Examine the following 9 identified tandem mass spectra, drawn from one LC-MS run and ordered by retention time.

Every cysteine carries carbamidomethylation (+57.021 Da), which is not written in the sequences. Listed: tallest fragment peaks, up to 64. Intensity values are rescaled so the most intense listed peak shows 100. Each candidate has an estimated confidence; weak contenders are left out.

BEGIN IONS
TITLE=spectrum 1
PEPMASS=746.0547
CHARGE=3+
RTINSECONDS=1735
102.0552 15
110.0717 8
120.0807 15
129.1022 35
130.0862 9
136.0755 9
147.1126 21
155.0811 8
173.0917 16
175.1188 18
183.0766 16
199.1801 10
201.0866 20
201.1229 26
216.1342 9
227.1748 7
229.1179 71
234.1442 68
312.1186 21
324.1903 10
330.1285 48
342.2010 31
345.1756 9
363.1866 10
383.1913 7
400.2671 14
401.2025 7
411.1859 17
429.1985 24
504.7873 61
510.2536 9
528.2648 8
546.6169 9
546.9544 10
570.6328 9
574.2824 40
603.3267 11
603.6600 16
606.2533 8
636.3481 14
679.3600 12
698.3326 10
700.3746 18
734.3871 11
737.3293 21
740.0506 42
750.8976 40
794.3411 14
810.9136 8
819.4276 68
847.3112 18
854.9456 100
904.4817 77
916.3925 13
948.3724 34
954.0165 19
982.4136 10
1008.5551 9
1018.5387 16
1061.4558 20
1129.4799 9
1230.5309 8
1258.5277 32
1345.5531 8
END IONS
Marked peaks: 175.1188 y1 +R | 400.2671 y3 +KP | 504.7873 y8(2+) | 700.3746 y11(2+) +YLD | 750.8976 y12(2+) +T | 819.4276 y13(2+) +H | 854.9456 y14(2+) +A | 904.4817 y15(2+) +V | 954.0165 y16(2+) +V | 636.3481 y16(3+) | 1018.5387 y17(2+) +E | 679.3600 y17(3+) | 201.0866 b2 +EA | 330.1285 b3 +E | 429.1985 b4 +V | 528.2648 b5 +V | 810.9136 y13-17(2+) | 183.0766 b2-18 | 312.1186 b3-18 | 411.1859 b4-18 | 510.2536 b5-18 | 102.0552 a1 | 173.0917 a2 | 401.2025 a4 | 740.0506 parent-18(3+) | 201.1229 int EV-28 | 229.1179 int EV | 110.0717 imm(H) | 136.0755 imm(Y)
ID: EAEVVAHTYLDSHRVEKPR
Confidence: almost certain, 99%
Alternative assignments: -
PTMs: none | Matched intensity: 59%

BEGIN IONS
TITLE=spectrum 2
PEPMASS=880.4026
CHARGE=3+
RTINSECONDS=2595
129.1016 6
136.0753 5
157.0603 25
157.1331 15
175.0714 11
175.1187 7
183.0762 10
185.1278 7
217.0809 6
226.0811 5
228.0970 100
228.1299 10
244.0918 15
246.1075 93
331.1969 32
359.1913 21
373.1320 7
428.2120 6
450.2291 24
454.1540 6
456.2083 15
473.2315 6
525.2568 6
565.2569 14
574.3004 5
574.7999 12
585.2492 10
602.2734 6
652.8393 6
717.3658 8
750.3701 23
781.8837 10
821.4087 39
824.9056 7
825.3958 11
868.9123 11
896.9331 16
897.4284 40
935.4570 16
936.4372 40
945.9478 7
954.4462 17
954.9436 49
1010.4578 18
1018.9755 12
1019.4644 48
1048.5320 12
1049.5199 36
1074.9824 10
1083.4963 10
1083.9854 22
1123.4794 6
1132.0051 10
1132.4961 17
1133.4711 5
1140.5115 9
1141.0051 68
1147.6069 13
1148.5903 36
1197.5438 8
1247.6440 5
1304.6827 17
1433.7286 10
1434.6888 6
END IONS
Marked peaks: 175.1187 y1 +R | 450.2291 y4 +STS | 565.2569 y5 +D | 750.3701 y7 +GK | 821.4087 y8 +A | 936.4372 y9 +N(+0.98) | 1049.5199 y10 +I | 525.2568 y10(2+) | 1148.5903 y11 +V | 574.7999 y11(2+) | 1247.6440 y12 +V | 1304.6827 y13 +G | 652.8393 y13(2+) | 1433.7286 y14 +E | 717.3658 y14(2+) | 781.8837 y15(2+) +E | 825.3958 y16(2+) +S | 868.9123 y17(2+) +S | 897.4284 y18(2+) +G | 954.9436 y19(2+) +D | 1019.4644 y20(2+) +E | 1083.9854 y21(2+) +E | 1141.0051 y22(2+) +N | 1197.5438 y23(2+) +I | 175.0714 b2 +SS | 246.1075 b3 +A | 359.1913 b4 +I | 473.2315 b5 +N | 602.2734 b6 +E | 945.9478 y19-18(2+) | 1010.4578 y20-18(2+) | 1074.9824 y21-18(2+) | 1132.0051 y22-18(2+) | 1132.4961 y22-17(2+) | 157.0603 b2-18 | 228.0970 b3-18 | 456.2083 b5-17 | 585.2492 b6-17 | 331.1969 a4 | 157.1331 int AI-28 | 185.1278 int AI | 217.0809 int SE | 226.0811 int NE-18 | 244.0918 int NE | 373.1320 int NEE | 428.2120 int AINE
ID: SSAINEEDGSSEEGVVIN(+0.98)AGKDSTSR
Confidence: almost certain, 99%
Alternative assignments: -
PTMs: deamidation on N18 | Matched intensity: 85%

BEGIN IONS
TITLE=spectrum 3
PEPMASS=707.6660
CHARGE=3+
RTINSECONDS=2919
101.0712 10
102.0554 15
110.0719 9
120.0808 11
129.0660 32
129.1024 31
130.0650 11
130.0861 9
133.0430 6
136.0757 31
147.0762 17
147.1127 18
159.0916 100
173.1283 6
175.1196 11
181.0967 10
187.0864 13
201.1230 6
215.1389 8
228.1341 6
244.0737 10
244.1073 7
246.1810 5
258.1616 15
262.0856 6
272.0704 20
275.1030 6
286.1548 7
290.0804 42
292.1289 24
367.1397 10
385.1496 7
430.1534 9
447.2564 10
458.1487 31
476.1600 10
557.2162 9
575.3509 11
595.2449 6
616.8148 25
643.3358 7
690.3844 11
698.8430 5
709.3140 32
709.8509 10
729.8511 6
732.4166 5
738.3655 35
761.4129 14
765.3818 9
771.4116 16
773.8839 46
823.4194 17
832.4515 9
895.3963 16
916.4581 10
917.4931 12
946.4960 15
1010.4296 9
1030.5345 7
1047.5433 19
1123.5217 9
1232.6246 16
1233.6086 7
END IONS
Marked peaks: 147.1127 y1 +K | 246.1810 y2 +V | 447.2564 y4 +NS | 575.3509 y5 +K | 690.3844 y6 +D | 761.4129 y7 +A | 832.4515 y8 +A | 946.4960 y9 +N | 1047.5433 y10 +T | 1232.6246 y12 +GQ | 616.8148 y12(2+) | 709.8509 y13(2+) +W | 738.3655 y14(2+) +G | 773.8839 y15(2+) +A | 823.4194 y16(2+) +V | 916.4581 y17(2+) +W | 290.0804 b2 +EC | 476.1600 b3 +W | 129.1024 y1-18 | 130.0861 y1-17 | 729.8511 y14-17(2+) | 272.0704 b2-18 | 458.1487 b3-18 | 557.2162 b4-18 | 102.0554 a1 | 262.0856 a2 | 129.0660 int AG | 228.1341 int VAG | 244.1073 int GW | 258.1616 int WV-28 | 286.1548 int WV | 101.0712 imm(Q) | 133.0430 imm(C(cam)) | 159.0916 imm(W)
ID: ECWVAGWGQTNAADKNSVK
Confidence: almost certain, 99%
Alternative assignments: -
PTMs: only the fixed ones | Matched intensity: 65%

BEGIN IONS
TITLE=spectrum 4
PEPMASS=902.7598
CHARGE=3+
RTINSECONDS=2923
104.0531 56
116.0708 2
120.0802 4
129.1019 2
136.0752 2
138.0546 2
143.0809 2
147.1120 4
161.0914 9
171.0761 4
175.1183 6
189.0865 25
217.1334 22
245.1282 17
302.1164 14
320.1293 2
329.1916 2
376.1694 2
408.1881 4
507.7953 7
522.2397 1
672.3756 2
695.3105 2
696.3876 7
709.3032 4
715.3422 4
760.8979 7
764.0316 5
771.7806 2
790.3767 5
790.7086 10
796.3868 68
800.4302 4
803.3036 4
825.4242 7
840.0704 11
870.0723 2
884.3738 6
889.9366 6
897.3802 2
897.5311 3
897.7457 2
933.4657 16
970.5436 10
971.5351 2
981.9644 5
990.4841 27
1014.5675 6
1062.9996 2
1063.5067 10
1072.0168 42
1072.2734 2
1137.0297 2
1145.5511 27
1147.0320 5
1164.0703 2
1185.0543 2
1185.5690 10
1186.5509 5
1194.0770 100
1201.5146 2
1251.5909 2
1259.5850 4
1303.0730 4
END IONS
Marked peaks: 175.1183 y1 +R | 672.3756 y5 | 800.4302 y6 +Q | 970.5436 y8 +GL | 696.3876 y11(2+) +RQH | 760.8979 y12(2+) +E | 825.4242 y13(2+) +E | 889.9366 y14(2+) +E | 933.4657 y15(2+) +S | 990.4841 y16(2+) +N | 1072.0168 y17(2+) +Y | 1145.5511 y18(2+) +F | 1194.0770 y19(2+) +P | 796.3868 y19(3+) | 1259.5850 y20(2+) +M | 840.0704 y20(3+) | 189.0865 b2 +TS | 320.1293 b3 +M | 897.3802 b15(2+) | 981.9644 y16-17(2+) | 1062.9996 y17-18(2+) | 1063.5067 y17-17(2+) | 1137.0297 y18-17(2+) | 1185.0543 y19-18(2+) | 1185.5690 y19-17(2+) | 171.0761 b2-18 | 302.1164 b3-18 | 709.3032 b6-18 | 161.0914 a2 | 217.1334 int PF-28 | 245.1282 int PF | 376.1694 int MPF | 408.1881 int PFY | 104.0531 imm(M) | 120.0802 imm(F) | 136.0752 imm(Y)
ID: TSMPFYNSEEERQHGLQQLQQR
Confidence: almost certain, 99%
Alternative assignments: -
PTMs: none | Matched intensity: 85%

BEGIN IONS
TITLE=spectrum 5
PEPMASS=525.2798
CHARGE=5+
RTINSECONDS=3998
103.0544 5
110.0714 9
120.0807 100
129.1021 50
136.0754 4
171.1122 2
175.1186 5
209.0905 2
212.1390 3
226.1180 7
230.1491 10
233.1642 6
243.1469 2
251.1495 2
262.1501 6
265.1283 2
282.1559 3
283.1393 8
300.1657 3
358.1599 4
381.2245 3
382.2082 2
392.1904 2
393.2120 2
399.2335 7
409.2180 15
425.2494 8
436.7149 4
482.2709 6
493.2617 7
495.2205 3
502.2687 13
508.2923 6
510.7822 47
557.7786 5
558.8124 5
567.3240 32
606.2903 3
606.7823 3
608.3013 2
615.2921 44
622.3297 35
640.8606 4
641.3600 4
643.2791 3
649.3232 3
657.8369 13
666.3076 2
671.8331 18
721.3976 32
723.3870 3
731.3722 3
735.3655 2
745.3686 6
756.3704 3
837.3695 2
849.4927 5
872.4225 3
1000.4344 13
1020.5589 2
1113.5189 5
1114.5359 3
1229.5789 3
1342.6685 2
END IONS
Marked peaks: 175.1186 y1 +R | 262.1501 y2 +S | 409.2180 y3 +F | 622.3297 y5 +NV | 721.3976 y6 +V | 849.4927 y7 +K | 425.2494 y7(2+) | 482.2709 y8(2+) +N | 1020.5589 y9 +G | 510.7822 y9(2+) | 567.3240 y10(2+) +I | 640.8606 y11(2+) +F | 230.1491 b2 +TK | 393.2120 b3 +Y | 735.3655 b6 +DNL | 872.4225 b7 +H | 436.7149 b7(2+) | 493.2617 b8(2+) +L | 557.7786 b9(2+) +E | 1229.5789 b10 +D | 615.2921 b10(2+) | 1342.6685 b11 +L | 671.8331 b11(2+) | 745.3686 b12(2+) +F | 392.1904 y3-17 | 502.2687 y9-17(2+) | 558.8124 y10-17(2+) | 212.1390 b2-18 | 606.2903 b10-18(2+) | 606.7823 b10-17(2+) | 171.1122 int IG | 243.1469 int NK | 251.1495 int LH | 300.1657 int GNK | 358.1599 int LED | 399.2335 int GNKV | 495.2205 int HLED | 110.0714 imm(H) | 120.0807 imm(F) | 136.0754 imm(Y) | 641.3600 y11(2+)+i
ID: TKYDNLHLEDLFIGNKVNVFSR
Confidence: almost certain, 99%
Alternative assignments: -
PTMs: none | Matched intensity: 76%

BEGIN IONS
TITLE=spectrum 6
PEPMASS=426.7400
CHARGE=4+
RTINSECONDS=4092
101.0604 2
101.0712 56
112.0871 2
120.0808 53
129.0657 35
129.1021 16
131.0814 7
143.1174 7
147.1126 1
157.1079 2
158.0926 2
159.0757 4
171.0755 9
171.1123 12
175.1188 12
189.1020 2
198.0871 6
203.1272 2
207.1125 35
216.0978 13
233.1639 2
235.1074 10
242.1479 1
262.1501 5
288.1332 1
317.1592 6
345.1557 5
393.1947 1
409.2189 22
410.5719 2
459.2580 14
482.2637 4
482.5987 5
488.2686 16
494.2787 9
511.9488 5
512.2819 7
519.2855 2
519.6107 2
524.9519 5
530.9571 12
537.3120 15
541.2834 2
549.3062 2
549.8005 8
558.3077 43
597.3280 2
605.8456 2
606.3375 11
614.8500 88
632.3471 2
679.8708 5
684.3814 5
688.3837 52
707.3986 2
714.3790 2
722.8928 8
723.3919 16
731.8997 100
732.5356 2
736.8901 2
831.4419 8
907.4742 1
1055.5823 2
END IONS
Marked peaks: 175.1188 y1 +R | 262.1501 y2 +S | 409.2189 y3 +F | 537.3120 y4 +K | 684.3814 y5 +F | 831.4419 y6 +F | 494.2787 y7(2+) +R | 558.3077 y8(2+) +Q | 614.8500 y9(2+) +L | 688.3837 y10(2+) +F | 459.2580 y10(3+) | 731.8997 y11(2+) +S | 488.2686 y11(3+) | 511.9488 y12(3+) +A | 530.9571 y13(3+) +G | 171.1123 b2 +IG | 242.1479 b3 +A | 157.1079 y1-18 | 158.0926 y1-17 | 549.3062 y8-18(2+) | 605.8456 y9-18(2+) | 606.3375 y9-17(2+) | 679.8708 y10-17(2+) | 722.8928 y11-18(2+) | 723.3919 y11-17(2+) | 143.1174 a2 | 129.0657 int GA | 131.0814 int AS-28 | 159.0757 int AS | 198.0871 int GAS-18 | 207.1125 int SF-28 | 216.0978 int GAS | 235.1074 int SF | 101.0712 imm(Q) | 112.0871 imm(R-17) | 120.0808 imm(F) | 512.2819 y12(3+)+i
ID: IGASFLQRFFKFSR
Confidence: almost certain, 99%
Alternative assignments: -
PTMs: none | Matched intensity: 88%

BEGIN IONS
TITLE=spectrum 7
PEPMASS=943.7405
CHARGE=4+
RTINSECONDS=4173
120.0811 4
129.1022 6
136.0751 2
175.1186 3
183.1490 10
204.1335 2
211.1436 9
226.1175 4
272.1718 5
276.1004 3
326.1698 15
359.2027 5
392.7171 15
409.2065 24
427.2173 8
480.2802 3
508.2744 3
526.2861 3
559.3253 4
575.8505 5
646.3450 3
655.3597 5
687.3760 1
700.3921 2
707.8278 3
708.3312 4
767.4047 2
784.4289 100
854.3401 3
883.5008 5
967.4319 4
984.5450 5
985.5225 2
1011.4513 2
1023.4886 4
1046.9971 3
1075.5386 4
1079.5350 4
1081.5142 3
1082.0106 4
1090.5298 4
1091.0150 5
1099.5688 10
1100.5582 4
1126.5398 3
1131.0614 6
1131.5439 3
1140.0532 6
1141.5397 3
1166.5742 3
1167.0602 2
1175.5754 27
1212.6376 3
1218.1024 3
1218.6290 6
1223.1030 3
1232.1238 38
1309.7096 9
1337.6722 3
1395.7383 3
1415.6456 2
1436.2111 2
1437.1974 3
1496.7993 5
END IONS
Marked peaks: 175.1186 y1 +R | 272.1718 y2 +P | 359.2027 y3 +S | 559.3253 y5 +SL | 687.3760 y6 +Q | 784.4289 y7 +P | 392.7171 y7(2+) | 883.5008 y8 +V | 984.5450 y9 +T | 1099.5688 y10 +D | 1212.6376 y11 +L | 1309.7096 y12 +P | 655.3597 y12(2+) | 1395.7383 b13 | 1496.7993 b14 +T | 1046.9971 b19(2+) | 1090.5298 b20(2+) +S | 1140.0532 b21(2+) +V | 1175.5754 b22(2+) +A | 1232.1238 b23(2+) +L | 767.4047 y7-17 | 646.3450 y12-18(2+) | 1081.5142 b20-18(2+) | 1082.0106 b20-17(2+) | 1131.0614 b21-18(2+) | 1131.5439 b21-17(2+) | 1166.5742 b22-18(2+) | 1167.0602 b22-17(2+) | 1223.1030 b23-18(2+) | 1436.2111 b27-18(2+) | 183.1490 int PL-28 | 211.1436 int PL | 226.1175 int PQ | 326.1698 int PLD | 427.2173 int PLDT | 526.2861 int PLDTV | 120.0811 imm(F)
ID: GFTPPPLRDSTLLTPSHCDSVALPLDTVPQSLSPR
Confidence: almost certain, 99%
Alternative assignments: -
PTMs: only the fixed ones | Matched intensity: 75%

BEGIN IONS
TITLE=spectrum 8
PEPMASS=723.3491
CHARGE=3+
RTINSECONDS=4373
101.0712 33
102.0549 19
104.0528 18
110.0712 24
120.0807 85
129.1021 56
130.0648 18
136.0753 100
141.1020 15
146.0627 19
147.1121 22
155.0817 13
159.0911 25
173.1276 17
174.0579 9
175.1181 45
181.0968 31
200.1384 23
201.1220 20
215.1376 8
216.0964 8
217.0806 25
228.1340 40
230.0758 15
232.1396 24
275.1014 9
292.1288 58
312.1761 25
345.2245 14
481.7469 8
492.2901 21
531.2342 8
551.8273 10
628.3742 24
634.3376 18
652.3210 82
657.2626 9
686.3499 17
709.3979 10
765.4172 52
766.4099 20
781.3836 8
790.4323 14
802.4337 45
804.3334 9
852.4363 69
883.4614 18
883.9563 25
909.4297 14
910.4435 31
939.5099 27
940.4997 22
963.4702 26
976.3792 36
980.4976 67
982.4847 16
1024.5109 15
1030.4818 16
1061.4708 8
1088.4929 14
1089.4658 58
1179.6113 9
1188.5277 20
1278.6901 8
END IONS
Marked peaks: 175.1181 y1 +R | 232.1396 y2 +G | 345.2245 y3 +L | 492.2901 y4 +F | 652.3210 y5 +C | 852.4363 y7 +SI | 980.4976 y8 +Q | 217.0806 b2 +TD | 657.2626 b6 | 804.3334 b7 +F | 976.3792 b9 +GN(+0.98) | 1089.4658 b10 +L | 1188.5277 b11 +V | 963.4702 y8-17 | 481.7469 y8-18(2+) | 1061.4708 a10 | 173.1276 int SI-28 | 200.1384 int VQ-28 | 201.1220 int SI | 216.0964 int QS | 228.1340 int VQ | 101.0712 imm(Q) | 104.0528 imm(M) | 110.0712 imm(H) | 120.0807 imm(F)
ID: TDTAMHFGN(+0.98)LVQSICFLGR
Confidence: almost certain, 99%
Alternative assignments: -
PTMs: deamidation on N9 | Matched intensity: 47%

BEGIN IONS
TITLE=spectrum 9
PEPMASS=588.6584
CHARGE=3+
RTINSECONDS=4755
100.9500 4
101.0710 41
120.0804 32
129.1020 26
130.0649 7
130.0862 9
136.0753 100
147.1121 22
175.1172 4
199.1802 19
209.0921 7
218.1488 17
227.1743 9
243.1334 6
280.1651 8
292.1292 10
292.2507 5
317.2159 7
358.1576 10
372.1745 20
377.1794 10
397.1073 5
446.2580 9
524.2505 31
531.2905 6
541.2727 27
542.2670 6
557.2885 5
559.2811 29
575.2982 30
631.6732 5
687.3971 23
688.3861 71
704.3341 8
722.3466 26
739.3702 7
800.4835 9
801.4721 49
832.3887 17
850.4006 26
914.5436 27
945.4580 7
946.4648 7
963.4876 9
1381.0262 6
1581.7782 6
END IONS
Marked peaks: 147.1121 y1 +K | 218.1488 y2 +A | 317.2159 y3 +V | 446.2580 y4 +E | 575.2982 y5 +Q(+0.98) | 688.3861 y6 +L | 801.4721 y7 +L | 914.5436 y8 +L | 559.2811 b5 | 722.3466 b6 +Y | 850.4006 b7 +Q | 963.4876 b8 +L | 129.1020 y1-18 | 130.0862 y1-17 | 557.2885 y5-18 | 209.0921 b2-17 | 541.2727 b5-18 | 704.3341 b6-18 | 832.3887 b7-18 | 946.4648 b8-17 | 101.0710 a1 | 531.2905 a5 | 199.1802 int LL-28 | 227.1743 int LL | 243.1334 int LQ(+0.98) | 292.1292 int YQ | 358.1576 int Q(+0.98)EV | 372.1745 int LQ(+0.98)E | 120.0804 imm(F) | 136.0753 imm(Y)
ID: QPVSFYQLLLQ(+0.98)EVAK
Confidence: almost certain, 99%
Alternative assignments: -
PTMs: deamidation on Q11 | Matched intensity: 83%

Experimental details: The sample was sourced from Homo sapiens. Conditions of this sample: material: ejaculated spermatozoa. The peptides result from digestion with trypsin. Note that fragmentation was by HCD.